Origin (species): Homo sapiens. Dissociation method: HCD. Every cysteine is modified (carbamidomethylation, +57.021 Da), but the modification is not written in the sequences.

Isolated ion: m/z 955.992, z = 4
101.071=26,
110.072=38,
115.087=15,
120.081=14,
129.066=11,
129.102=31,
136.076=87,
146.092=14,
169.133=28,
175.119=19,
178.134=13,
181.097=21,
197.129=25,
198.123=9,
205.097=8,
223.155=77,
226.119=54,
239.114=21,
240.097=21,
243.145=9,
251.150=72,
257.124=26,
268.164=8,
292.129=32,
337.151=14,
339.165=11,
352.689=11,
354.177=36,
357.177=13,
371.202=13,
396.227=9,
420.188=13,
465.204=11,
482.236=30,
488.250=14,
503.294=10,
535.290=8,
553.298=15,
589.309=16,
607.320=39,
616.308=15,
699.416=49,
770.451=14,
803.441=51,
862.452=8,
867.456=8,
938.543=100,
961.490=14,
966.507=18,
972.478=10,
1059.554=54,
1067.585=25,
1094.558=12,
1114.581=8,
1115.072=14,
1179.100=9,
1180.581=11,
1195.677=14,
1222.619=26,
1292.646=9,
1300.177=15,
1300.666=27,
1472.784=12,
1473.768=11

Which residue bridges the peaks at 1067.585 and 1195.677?
Here the gap is 128.092, a match for lysine (K) with its residue mass of 128.095.

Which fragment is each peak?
{"y1": 175.119, "y4": 503.294, "y6": 699.416, "y7": 770.451, "y9": 938.543, "y10": 1067.585, "y11": 1195.677, "y14": 1472.784, "y18(2+)": 961.490, "y20(2+)": 1059.554, "y24(2+)": 1300.177, "b2": 251.150, "b6": 607.320, "b7(2+)": 352.689, "b8": 803.441, "b9": 966.507, "b10": 1094.558, "b11": 1222.619, "y4-H2O(2+)": 243.145, "y21-H2O(2+)": 1114.581, "y21-NH3(2+)": 1115.072, "y22-NH3(2+)": 1179.100, "b6-H2O": 589.309, "a2": 223.155, "int PV-CO": 169.133, "int PV": 197.129, "int QP-CO": 198.123, "int QP": 226.119, "int QQ": 257.124, "int APV": 268.164, "int YQ": 292.129, "int QQP": 354.177, "int PTSA": 357.177, "int QPVA": 396.227, "int YQQ": 420.188, "int QQPQ": 482.236, "int PVYQ": 488.250, "int PTSAPV": 553.298, "int PVYQQ": 616.308, "imm Q": 101.071, "imm H": 110.072, "imm Y": 136.076}

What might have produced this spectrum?
HIPTSAPVYQQPQQQPVAQSYGGYKEPAAPVSIQR
Certainty: 0.99

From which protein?
LIM and SH3 domain protein 1 (LASP1, Q14847), residues 163 to 197.

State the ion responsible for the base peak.
m/z: 938.543 | Ion: y9 | Description: the last 9 residues (PAAPVSIQR), charge 1+